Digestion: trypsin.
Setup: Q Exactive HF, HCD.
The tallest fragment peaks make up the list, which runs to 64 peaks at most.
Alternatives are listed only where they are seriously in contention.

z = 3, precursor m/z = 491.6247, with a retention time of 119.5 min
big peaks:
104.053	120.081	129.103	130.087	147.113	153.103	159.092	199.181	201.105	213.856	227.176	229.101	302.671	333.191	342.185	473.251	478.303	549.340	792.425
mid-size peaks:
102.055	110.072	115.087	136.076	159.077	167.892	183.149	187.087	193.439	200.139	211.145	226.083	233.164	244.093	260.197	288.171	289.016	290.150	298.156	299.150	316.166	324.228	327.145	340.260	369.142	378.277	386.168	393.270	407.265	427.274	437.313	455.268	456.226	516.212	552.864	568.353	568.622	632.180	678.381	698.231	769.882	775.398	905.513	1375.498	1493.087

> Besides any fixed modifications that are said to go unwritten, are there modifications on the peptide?
No reportable modification.

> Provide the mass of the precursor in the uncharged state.
Take the m/z, subtract 1.00728, multiply what remains by 3, and you get 1471.852 Da.

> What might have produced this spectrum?
ILIPMINEAAFIK
Certainty: 99%

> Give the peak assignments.
ion	m/z
y1	147.11
y2	260.20
y3	407.27
y4	478.30
y5	549.34
y6	678.38
y7	792.43
y8	905.51
b2	227.18
b3	340.26
b4	437.31
b5	568.35
y1-H2O	129.10
y1-NH3	130.09
y7-NH3	775.40
a2	199.18
internal IP-CO	183.15
internal PM-CO	201.11
internal IP	211.15
internal NE-H2O	226.08
internal PM	229.10
internal NE	244.09
internal AAF	290.15
internal LIP	324.23
internal IPM	342.19
internal NEAA	386.17
internal LIPM	455.27
internal PMIN	456.23
E immonium	102.06
M immonium	104.05
F immonium	120.08